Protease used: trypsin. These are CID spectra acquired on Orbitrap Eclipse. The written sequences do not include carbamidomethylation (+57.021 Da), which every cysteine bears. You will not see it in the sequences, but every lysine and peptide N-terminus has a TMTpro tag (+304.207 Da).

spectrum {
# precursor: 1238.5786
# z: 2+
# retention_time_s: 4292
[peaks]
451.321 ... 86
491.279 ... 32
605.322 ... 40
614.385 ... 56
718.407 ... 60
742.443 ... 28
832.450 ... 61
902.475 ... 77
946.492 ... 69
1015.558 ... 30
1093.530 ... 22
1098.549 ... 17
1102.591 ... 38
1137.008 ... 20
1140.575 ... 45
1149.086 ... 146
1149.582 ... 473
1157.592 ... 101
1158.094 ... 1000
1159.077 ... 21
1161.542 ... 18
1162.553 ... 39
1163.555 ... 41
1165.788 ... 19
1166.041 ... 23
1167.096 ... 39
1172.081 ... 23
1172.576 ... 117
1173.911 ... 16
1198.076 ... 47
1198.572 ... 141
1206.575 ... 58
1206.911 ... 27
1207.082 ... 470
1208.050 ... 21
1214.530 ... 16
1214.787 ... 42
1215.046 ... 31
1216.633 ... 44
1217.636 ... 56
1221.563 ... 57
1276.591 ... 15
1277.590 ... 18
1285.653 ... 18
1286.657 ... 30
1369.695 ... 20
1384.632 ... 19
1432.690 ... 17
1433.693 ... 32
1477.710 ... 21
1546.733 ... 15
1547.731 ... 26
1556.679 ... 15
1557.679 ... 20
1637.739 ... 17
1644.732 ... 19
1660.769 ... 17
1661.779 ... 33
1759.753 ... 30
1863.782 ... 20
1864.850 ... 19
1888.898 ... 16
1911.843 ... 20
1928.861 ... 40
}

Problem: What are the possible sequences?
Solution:
- GENINNM(ox)S(ph)NSLCQYK | 0.99

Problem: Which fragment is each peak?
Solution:
451.321	y(1)
491.279	b(2)
605.322	b(3)
614.385	y(2)
718.407	b(4)
742.443	y(3)
832.450	b(5)
902.475	y(4)
946.492	b(6)
1015.558	y(5)
1093.530	b(7)
1102.591	y(6)
1162.553	b(8)-H3PO4
1163.555	b(8)-H3PO4 iso1
1206.575	precursor-CH4SO(2+)
1216.633	y(7)
1217.636	y(7) iso1
1276.591	b(9)-H3PO4
1277.590	b(9)-H3PO4 iso1
1285.653	y(8)-H3PO4
1432.690	y(9)-H3PO4
1546.733	y(10)-H3PO4
1547.731	y(10)-H3PO4 iso1
1556.679	b(11)-H2O
1557.679	b(11)-H2O iso1
1660.769	y(11)-H3PO4
1661.779	y(11)-H3PO4 iso1

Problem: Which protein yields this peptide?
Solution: AP2 domain transcription factor, putative (PF3D7_0613800, C6KSY0), residues 1760 to 1774.

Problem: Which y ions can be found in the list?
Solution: y1, y2, y3, y4, y5, y6 and y7.

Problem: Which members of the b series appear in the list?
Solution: b2, b3, b4, b5, b6 and b7.